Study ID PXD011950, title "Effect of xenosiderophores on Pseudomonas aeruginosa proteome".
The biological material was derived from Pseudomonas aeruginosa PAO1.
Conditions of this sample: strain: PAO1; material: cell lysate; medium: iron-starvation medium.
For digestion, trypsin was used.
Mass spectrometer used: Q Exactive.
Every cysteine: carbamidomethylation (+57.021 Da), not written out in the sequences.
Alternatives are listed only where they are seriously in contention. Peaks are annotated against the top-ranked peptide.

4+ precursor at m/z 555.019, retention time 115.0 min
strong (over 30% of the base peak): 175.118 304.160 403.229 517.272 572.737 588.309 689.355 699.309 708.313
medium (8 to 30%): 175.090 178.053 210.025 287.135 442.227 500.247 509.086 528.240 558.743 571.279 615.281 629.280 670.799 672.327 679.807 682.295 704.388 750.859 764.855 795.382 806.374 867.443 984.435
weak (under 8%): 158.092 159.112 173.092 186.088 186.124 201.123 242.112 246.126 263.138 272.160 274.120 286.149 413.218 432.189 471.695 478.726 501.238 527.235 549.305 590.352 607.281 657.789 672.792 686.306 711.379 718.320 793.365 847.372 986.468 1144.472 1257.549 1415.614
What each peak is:
- 175.118: y1+ +R
- 304.160: y2+ +E
- 403.229: y3+ +V
- 517.272: y4+ +N
- 588.309: y5+ +A
- 689.355: y6+ +T
- 672.327: y17+++
- 847.372: b7+
- 984.435: b8+ +H
- 1144.472: b9+ +C
- 572.737: b9++
- 1257.549: b10+ +I
- 629.280: b10++
- 679.807: b11++ +T
- 1415.614: b12+ +G
- 708.313: b12++
- 764.855: b13++ +I
- 158.092: y1-NH3+
- 286.149: y2-H2O+
- 287.135: y2-NH3+
- 500.247: y4-NH3+
- 571.279: y5-NH3+
- 670.799: b11-H2O++
- 699.309: b12-H2O++
- 806.374: b14-H2O++
- 175.090: a2+
- 173.092: int(TA)
- 186.088: int(AN)
- 246.126: int(CI-CO)
- 272.160: int(ITG)
- 274.120: int(CI)
- 432.189: int(CITG)
Peptide candidates:
- AMDMLREHCITGITANVER 99%
Molecular formula: C90H153N29O30S3 | Calculated mass: 2216.0500 Da | Share of listed intensity explained: 74% | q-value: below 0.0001 | From protein: Aspartate ammonia-lyase (aspA, Q9HTD7) | Position in protein: 384-402 | Observed mass: 2216.047 Da | Residues the ladder does not order: A1-M2, D3-E7